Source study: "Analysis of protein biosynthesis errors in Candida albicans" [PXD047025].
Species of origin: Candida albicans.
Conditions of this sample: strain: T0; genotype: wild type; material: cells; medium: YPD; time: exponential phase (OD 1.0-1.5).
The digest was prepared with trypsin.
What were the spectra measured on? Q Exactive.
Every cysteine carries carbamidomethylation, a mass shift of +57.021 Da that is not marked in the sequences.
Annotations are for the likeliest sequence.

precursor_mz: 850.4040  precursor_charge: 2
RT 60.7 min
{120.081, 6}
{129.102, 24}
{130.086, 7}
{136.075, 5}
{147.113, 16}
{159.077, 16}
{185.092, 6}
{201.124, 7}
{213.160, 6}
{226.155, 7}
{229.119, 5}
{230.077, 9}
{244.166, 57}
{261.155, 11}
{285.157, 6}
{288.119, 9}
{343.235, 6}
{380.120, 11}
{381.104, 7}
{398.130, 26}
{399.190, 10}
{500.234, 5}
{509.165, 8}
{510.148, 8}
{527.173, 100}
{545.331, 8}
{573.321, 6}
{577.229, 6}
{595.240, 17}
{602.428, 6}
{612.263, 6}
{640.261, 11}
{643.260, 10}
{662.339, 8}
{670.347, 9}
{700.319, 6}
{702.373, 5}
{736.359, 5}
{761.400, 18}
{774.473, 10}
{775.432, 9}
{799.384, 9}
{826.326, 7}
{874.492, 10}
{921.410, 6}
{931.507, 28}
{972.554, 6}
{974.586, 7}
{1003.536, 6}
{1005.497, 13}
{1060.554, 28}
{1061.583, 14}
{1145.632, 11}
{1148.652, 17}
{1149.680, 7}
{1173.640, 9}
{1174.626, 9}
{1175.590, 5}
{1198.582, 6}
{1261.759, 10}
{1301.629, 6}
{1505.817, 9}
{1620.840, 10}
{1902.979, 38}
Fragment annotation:
147.113	y1+ +K
244.166	y2+ +P
343.235	y3+ +V
545.331	y5+ +TT
761.400	y7+ +TD
874.492	y8+ +L
931.507	y9+ +G
1060.554	y10+ +E
1173.640	y11+ +I
398.130	b4+
527.173	b5+ +E
640.261	b6+ +I
826.326	b8+ +EG
129.102	y1-H2O+
130.086	y1-NH3+
226.155	y2-H2O+
380.120	b4-H2O+
381.104	b4-NH3+
509.165	b5-H2O+
510.148	b5-NH3+
612.263	a6+
201.124	internal-TV
230.077	internal-DN
Best match: [Gln->pyro-Glu]-QGDNEIEGLTDTTVPK
Confidence in the match: 0.99
Modified residues: cyclisation to pyroglutamate on the N-terminus; Formula: C71H114N18O30; Matched intensity: 53%; Organism: Candida albicans; Measured neutral mass: 1698.793 Da; Residues whose order the peaks leave open: Q1-N4, T10-D11